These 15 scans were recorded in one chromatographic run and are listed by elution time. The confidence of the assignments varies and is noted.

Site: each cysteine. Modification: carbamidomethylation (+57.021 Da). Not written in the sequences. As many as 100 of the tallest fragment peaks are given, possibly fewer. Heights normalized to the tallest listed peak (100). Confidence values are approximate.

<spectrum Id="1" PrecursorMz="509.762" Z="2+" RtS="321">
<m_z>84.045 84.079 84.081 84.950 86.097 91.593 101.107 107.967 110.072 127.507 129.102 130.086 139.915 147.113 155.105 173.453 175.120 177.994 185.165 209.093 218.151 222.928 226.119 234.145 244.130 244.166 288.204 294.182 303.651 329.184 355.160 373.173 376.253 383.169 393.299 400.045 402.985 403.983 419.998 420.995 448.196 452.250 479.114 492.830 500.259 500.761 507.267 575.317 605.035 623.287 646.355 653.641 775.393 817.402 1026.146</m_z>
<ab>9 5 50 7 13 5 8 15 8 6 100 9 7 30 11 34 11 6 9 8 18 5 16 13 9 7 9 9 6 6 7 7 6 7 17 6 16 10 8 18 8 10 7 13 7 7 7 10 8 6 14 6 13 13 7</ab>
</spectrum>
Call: DKEASAAQAK
How sure: fairly high
Other candidates: none
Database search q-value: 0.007
Peak labels:
147.11  y1 +K
218.15  y2 +A
575.32  y6
646.36  y7 +A
775.39  y8 +E
452.25  y9++ +K
244.13  b2 +DK
373.17  b3 +E
129.10  y1-H2O
130.09  y1-NH3
329.18  y3-NH3
226.12  b2-H2O
355.16  b3-H2O
500.76  precursor-H2O++
84.05  immonium E-H2O
84.08  immonium K-NH3
101.11  immonium K

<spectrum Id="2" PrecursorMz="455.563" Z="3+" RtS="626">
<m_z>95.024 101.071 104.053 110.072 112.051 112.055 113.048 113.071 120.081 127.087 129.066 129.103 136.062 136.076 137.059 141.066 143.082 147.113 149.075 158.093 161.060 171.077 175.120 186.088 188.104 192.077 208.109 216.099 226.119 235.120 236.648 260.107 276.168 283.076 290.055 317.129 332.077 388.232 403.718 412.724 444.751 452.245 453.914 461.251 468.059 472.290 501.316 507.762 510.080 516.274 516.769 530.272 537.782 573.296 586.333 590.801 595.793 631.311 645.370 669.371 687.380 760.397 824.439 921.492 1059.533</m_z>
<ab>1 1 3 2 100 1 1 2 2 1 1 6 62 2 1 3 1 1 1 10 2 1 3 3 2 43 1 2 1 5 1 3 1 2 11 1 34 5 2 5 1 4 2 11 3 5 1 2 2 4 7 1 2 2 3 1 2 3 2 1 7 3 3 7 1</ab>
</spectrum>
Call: VGAATETEMKEAK
How sure: very low
Other candidates: none
Peak labels:
147.11  y1 +K
595.79  y11-H2O++
129.10  a2
104.05  immonium M

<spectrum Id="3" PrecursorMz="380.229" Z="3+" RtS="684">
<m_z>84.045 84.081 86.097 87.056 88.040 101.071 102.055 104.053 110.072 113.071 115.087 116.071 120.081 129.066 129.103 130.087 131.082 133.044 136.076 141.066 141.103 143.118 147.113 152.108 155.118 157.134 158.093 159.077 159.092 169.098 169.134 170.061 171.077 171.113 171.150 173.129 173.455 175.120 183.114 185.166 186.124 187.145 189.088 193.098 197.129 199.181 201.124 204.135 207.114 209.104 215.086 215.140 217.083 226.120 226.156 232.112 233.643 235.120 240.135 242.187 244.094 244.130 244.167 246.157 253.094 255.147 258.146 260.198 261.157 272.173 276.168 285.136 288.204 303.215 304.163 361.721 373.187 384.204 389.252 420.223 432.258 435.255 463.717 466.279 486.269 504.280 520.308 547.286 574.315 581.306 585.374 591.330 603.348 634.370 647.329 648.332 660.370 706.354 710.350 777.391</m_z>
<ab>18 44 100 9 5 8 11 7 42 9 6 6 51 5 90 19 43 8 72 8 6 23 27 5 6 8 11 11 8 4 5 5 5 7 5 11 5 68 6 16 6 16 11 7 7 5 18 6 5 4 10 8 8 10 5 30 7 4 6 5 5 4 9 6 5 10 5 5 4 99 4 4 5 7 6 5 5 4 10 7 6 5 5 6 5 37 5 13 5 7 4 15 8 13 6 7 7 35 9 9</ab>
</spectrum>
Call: VAVFHVNKPK
How sure: fairly high
Other candidates: none
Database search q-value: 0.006
Peak labels:
147.11  y1 +K
244.17  y2 +P
585.37  y5 +VNK
361.72  y6++ +H
435.26  y7++ +F
520.31  y9++ +AV
171.11  b2 +VA
129.10  y1-H2O
130.09  y1-NH3
226.16  y2-H2O
143.12  a2
242.19  a3
84.08  immonium K-NH3
87.06  immonium N
110.07  immonium H
120.08  immonium F

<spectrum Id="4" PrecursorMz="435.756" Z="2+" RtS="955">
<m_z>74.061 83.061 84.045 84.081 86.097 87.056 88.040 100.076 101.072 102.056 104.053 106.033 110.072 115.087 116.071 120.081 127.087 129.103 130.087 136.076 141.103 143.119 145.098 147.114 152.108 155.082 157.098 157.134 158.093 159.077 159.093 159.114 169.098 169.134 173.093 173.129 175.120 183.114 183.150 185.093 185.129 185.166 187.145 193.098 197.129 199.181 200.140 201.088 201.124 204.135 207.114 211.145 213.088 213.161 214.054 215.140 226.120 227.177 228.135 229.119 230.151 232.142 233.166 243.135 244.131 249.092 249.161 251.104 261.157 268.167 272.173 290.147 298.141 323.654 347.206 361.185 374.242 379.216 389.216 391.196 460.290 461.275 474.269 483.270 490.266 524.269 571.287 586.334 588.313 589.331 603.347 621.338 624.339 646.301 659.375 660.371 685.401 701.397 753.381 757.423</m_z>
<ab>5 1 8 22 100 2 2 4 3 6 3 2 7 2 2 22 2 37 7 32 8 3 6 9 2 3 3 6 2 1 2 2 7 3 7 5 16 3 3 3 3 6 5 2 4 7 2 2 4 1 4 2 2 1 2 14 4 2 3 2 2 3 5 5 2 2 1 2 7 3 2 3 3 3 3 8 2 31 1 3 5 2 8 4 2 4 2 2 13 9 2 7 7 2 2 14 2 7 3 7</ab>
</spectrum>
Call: IPAELATR
How sure: fairly high
Other candidates: none
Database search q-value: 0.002
Peak labels:
175.12  y1 +R
347.21  y3 +AT
460.29  y4 +L
589.33  y5 +E
660.37  y6 +A
757.42  y7 +P
379.22  y7++
211.15  b2 +IP
158.09  y1-NH3
183.15  a2
298.14  internal PAE
74.06  immonium T
84.05  immonium E-H2O
86.10  immonium L/I
102.06  immonium E

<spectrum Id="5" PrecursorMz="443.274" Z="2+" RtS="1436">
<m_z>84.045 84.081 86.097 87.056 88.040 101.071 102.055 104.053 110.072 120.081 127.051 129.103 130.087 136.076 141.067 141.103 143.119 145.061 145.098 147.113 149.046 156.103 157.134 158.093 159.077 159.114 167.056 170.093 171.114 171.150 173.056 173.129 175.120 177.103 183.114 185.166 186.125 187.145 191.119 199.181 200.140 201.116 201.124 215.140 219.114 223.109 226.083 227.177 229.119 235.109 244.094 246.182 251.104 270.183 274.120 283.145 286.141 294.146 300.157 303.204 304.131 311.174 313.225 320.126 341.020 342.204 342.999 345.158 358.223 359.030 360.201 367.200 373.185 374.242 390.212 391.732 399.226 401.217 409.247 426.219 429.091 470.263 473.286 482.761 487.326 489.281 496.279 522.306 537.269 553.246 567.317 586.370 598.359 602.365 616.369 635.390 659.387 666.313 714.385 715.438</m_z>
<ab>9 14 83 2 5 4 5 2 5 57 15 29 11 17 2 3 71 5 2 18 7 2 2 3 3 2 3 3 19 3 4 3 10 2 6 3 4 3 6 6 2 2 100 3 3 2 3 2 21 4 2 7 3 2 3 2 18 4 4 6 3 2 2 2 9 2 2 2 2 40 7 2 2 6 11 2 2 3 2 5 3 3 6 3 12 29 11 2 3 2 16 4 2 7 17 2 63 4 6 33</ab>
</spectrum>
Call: not identified

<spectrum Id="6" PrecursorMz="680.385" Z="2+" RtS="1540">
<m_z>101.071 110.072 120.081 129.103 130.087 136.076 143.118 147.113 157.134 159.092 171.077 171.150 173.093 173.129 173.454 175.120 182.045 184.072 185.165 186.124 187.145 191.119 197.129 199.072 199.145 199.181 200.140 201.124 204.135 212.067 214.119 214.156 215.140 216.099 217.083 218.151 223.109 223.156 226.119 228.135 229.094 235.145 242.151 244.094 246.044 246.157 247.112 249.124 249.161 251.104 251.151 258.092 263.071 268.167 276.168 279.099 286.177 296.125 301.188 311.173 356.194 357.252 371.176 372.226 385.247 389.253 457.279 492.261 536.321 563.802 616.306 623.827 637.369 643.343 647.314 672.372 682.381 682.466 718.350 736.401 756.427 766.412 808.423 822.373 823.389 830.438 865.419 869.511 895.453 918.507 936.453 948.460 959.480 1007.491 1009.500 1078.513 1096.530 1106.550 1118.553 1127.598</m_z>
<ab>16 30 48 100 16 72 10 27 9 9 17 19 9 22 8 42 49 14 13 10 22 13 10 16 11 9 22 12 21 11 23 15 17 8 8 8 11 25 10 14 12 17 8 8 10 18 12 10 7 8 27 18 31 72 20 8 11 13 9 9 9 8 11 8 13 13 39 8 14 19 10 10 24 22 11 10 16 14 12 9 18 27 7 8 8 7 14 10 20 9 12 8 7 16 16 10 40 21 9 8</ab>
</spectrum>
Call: QISIFVENKPGK
How sure: medium
Other candidates: none
Peak labels:
147.11  y1 +K
204.14  y2 +G
301.19  y3 +P
672.37  y6 +ENK
918.51  y8 +FV
242.15  b2 +QI
129.10  y1-H2O
130.09  y1-NH3
186.12  y2-H2O
311.17  b3-H2O
101.07  a1
214.16  a2
120.08  immonium F
Likely co-fragmented peptide: DM(ox)SNEETFITR, charge 2, m/z 679.80; its peaks: y1 175.12, b2 263.07, y2 276.17, y3 389.25, y4 536.32, y5 637.37, y6 766.41, y7 895.45, y8 1009.50, y9 1096.53

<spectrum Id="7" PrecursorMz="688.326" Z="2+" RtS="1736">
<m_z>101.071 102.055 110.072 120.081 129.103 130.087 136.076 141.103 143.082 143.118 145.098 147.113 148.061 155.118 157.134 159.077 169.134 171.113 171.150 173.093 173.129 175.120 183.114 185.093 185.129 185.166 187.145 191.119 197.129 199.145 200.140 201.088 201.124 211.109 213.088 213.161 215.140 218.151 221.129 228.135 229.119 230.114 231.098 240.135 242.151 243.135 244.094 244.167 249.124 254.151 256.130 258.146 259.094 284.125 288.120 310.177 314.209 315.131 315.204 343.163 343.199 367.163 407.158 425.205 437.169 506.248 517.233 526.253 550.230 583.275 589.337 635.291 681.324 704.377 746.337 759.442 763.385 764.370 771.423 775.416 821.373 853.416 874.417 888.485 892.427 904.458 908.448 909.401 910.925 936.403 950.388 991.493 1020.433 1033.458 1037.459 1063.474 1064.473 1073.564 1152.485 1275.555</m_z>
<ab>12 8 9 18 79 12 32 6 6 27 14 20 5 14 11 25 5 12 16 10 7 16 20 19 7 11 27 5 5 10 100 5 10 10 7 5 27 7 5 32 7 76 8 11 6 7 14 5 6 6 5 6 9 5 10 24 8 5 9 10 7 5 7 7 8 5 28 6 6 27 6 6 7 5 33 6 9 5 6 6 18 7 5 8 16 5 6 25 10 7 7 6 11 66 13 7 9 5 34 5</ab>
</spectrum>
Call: TGALPDGCNAMIR
How sure: fairly high
Other candidates: none
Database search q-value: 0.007
Peak labels:
175.12  y1 +R
821.37  y7
936.40  y8 +D
1033.46  y9 +P
517.23  y9++
159.08  b2 +TG
230.11  b3 +A
343.20  b4 +L
315.20  a4

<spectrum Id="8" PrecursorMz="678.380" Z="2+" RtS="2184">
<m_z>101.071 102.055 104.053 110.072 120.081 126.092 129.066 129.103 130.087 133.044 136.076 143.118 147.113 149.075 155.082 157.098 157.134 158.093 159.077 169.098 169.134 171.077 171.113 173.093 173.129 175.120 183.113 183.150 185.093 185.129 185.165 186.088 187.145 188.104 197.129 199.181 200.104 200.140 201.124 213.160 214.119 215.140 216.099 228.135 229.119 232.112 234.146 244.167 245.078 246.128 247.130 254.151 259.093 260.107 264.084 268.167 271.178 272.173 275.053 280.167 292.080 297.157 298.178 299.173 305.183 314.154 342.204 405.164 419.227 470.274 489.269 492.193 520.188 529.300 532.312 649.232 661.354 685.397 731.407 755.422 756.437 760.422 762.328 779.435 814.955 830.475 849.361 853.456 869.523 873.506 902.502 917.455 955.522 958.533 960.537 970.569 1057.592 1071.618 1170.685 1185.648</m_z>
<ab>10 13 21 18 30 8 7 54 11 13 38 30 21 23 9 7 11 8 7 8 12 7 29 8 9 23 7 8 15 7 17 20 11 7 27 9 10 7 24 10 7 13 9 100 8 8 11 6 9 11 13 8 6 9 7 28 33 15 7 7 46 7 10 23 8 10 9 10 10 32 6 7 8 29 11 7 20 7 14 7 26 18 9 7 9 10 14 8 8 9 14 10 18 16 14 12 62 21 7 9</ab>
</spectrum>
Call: no confident match

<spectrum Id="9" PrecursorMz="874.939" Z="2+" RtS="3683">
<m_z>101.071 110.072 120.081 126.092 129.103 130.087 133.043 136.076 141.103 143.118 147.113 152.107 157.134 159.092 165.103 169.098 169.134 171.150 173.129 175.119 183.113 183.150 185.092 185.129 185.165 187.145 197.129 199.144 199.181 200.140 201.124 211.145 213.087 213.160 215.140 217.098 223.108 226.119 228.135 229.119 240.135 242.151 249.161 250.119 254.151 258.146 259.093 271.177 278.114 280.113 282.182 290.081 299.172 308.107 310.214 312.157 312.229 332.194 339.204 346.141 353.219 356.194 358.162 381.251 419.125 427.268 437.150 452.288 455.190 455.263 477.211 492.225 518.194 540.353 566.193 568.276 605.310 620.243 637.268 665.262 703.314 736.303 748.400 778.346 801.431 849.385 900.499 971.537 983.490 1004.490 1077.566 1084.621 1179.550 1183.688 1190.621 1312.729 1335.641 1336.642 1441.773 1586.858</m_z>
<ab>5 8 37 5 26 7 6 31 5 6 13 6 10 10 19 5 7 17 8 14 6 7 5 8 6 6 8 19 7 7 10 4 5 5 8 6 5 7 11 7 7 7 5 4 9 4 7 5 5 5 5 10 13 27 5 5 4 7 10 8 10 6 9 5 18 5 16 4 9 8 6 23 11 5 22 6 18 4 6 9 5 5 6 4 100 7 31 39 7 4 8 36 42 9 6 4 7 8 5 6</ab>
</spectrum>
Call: no confident match

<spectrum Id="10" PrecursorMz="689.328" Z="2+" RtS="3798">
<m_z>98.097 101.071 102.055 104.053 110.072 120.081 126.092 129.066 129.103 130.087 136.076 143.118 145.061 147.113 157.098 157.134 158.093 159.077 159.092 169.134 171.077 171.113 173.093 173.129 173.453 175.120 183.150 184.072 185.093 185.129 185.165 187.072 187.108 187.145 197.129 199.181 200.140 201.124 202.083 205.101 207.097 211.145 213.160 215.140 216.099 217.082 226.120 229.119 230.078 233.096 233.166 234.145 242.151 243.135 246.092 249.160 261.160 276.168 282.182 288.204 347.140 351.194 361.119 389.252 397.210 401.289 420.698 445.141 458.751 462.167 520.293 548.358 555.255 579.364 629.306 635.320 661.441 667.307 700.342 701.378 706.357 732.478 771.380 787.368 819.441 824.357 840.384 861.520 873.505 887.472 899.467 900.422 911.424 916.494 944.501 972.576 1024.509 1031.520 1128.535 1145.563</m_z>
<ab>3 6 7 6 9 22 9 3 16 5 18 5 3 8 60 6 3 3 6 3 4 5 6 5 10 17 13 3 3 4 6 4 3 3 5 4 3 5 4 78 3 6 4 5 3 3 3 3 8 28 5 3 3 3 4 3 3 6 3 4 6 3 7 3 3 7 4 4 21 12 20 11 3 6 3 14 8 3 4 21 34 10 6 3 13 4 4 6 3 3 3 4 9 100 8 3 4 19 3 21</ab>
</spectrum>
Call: TMNDPIADMLTR
How sure: high
Other candidates: none
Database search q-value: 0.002
Peak labels:
175.12  y1 +R
276.17  y2 +T
389.25  y3 +L
520.29  y4 +M
635.32  y5 +D
706.36  y6 +A
819.44  y7 +I
916.49  y8 +P
458.75  y8++
1031.52  y9 +D
1145.56  y10 +N
233.10  b2 +TM
347.14  b3 +N
462.17  b4 +D
158.09  y1-NH3
899.47  y8-NH3
1128.54  y10-NH3
445.14  b4-NH3
205.10  a2
157.13  internal IA-CO
159.08  internal AD-CO
183.15  internal PI-CO
185.13  internal IA
187.07  internal AD
187.15  internal LT-CO
197.13  internal LT-H2O
202.08  internal ND-CO
211.15  internal PI
215.14  internal LT
230.08  internal ND
246.09  internal MN
282.18  internal PIA
361.12  internal MND
397.21  internal DPIA
104.05  immonium M
Likely co-fragmented peptide: HTTTNVADALVGSVPGLQMR, charge 3, m/z 689.69; its peaks: b5 555.26, y6 701.38, b8 840.38, b9 911.42, y9 944.50, b10 1024.51

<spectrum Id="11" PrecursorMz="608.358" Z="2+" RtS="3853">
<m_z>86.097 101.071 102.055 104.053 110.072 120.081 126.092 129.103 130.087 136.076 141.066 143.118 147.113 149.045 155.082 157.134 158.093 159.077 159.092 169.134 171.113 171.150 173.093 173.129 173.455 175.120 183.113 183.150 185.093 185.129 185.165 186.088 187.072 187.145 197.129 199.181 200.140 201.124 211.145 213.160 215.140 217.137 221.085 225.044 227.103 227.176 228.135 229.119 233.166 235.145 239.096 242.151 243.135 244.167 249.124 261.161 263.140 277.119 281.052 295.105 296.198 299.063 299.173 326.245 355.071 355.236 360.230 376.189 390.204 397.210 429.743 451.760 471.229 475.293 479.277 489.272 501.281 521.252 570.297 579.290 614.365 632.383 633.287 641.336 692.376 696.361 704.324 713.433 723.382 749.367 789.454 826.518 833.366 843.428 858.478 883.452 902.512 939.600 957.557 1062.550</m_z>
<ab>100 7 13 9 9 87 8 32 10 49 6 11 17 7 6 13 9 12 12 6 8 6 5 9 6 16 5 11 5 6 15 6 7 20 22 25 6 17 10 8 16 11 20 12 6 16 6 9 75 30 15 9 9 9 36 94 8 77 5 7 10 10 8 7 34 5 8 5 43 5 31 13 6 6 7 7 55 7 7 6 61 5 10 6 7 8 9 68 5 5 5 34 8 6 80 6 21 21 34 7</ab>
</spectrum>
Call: FELLVLPTQR
How sure: fairly high
Other candidates: none
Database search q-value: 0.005
Peak labels:
175.12  y1 +R
501.28  y4 +PTQ
614.37  y5 +L
713.43  y6 +V
826.52  y7 +L
939.60  y8 +L
277.12  b2 +FE
390.20  b3 +L
158.09  y1-NH3
299.17  y5-NH3++
249.12  a2
326.25  internal LLV
86.10  immonium L/I
101.07  immonium Q
102.06  immonium E
120.08  immonium F

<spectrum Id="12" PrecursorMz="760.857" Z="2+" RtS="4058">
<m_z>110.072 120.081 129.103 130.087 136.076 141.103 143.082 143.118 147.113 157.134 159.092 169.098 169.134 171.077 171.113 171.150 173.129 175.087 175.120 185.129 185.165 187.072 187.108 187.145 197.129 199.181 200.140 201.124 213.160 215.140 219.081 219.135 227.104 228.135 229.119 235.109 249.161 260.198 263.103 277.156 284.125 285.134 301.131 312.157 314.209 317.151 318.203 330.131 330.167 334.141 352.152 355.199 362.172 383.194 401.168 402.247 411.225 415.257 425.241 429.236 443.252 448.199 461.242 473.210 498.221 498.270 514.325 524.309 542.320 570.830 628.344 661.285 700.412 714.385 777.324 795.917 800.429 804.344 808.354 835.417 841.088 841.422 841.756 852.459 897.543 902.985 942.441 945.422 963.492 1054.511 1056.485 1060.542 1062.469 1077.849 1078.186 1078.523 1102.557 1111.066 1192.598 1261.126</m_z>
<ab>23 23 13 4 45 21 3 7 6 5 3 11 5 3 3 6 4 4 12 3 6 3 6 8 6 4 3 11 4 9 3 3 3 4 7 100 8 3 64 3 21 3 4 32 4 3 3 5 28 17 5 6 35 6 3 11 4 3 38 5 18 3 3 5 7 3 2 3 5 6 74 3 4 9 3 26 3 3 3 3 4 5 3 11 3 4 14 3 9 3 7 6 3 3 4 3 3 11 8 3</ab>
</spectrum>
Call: STYINPMTDFGFK
How sure: medium
Other candidates: none
Peak labels:
147.11  y1 +K
498.27  y4 +FGF
942.44  y8
1056.49  y9 +N
352.15  b3 +STY
129.10  y1-H2O
130.09  y1-NH3
277.16  y2-NH3
171.08  b2-H2O
334.14  b3-H2O
120.08  immonium F
136.08  immonium Y

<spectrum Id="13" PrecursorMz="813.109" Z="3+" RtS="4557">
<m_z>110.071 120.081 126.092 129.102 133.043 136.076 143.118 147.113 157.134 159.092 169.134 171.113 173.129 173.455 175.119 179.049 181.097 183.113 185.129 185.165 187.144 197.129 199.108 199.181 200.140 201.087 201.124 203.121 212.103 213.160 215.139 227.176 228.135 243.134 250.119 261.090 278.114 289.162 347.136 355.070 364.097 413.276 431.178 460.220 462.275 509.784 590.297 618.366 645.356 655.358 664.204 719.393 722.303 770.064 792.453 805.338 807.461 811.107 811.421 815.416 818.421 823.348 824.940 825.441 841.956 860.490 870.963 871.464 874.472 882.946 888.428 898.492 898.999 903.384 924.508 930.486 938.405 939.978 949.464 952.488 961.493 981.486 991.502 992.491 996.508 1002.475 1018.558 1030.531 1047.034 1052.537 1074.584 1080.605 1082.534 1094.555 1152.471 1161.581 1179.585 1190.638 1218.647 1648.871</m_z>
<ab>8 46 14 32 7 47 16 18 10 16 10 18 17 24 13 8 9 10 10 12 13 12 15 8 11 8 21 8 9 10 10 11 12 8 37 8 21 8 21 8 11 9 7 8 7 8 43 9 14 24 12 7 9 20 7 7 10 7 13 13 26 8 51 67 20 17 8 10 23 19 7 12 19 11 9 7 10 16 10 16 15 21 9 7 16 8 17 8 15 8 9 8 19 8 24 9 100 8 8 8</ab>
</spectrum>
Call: NYSLLVVPGYIGSNAILDKWSK
How sure: fairly high
Other candidates: none
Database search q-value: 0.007
Peak labels:
147.11  y1 +K
1074.58  y9
1218.65  y11 +GS
1648.87  y15
824.94  y15++
874.47  y16++ +V
1080.61  y20++
278.11  b2 +NY
129.10  y1-H2O
261.09  b2-NH3
347.14  b3-H2O
460.22  b4-H2O
250.12  a2
136.08  immonium Y
159.09  immonium W
825.44  y15++ isotope

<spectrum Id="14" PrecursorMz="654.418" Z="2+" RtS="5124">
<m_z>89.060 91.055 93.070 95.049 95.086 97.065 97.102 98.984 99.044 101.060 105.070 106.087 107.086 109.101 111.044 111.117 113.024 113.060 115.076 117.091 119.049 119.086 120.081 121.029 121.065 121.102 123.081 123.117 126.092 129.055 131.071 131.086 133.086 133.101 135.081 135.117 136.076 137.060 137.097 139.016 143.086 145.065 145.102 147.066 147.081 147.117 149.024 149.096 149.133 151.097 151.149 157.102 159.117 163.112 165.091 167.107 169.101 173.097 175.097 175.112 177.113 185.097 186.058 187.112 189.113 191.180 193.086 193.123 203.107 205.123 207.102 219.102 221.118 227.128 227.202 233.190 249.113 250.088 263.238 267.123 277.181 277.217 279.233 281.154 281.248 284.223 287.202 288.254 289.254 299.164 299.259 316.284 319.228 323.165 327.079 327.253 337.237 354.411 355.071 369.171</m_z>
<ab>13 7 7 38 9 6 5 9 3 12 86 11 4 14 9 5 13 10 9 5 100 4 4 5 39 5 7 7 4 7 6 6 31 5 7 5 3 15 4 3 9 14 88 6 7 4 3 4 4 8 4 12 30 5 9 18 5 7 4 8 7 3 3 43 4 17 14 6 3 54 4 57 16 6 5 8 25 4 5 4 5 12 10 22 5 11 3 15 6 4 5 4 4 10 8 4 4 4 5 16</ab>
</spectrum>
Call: unidentified

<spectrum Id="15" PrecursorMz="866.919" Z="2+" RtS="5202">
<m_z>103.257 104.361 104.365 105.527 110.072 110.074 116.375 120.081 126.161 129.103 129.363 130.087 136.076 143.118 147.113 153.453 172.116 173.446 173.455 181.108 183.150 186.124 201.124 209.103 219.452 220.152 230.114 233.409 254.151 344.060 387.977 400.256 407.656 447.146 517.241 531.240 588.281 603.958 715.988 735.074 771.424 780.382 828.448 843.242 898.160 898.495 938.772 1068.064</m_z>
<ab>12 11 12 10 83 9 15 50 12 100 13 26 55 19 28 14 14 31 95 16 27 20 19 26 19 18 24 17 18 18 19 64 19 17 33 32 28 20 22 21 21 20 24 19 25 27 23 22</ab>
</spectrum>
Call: not identified

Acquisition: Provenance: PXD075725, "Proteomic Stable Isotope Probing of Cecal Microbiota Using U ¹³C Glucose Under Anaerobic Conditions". Sample conditions: organism: mouse cecal microbiota; treatment: 100% U-13C glucose labelling; medium: deoxygenated M9 medium with 0.3 g/L sodium thioglycolate; setting: anaerobic incubation. Protease for the digest: trypsin. Fragmentation was carried out by HCD, with Orbitrap Fusion Lumos as the instrument.